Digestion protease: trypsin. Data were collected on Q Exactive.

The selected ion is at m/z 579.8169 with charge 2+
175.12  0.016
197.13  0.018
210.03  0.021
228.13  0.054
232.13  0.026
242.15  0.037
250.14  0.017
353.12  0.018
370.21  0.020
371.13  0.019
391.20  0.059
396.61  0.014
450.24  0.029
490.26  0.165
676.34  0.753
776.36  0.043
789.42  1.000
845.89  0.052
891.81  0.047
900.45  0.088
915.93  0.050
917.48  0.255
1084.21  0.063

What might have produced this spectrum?
AAVQLWVSER
Match confidence: near certain

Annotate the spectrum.
  175.12 y1
  391.20 y3
  490.26 y4
  676.34 y5
  789.42 y6
  917.48 y7
  242.15 b3
  370.21 b4
  900.45 y7-NH3
  450.24 y7-H2O++
  228.13 int VQ

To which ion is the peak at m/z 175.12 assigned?
The peak at m/z 175.12 is assigned to y1, which represents the last residue (R), charge 1+.

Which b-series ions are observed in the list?
b3 and b4.

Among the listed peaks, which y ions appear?
y1, y3, y4, y5, y6 and y7.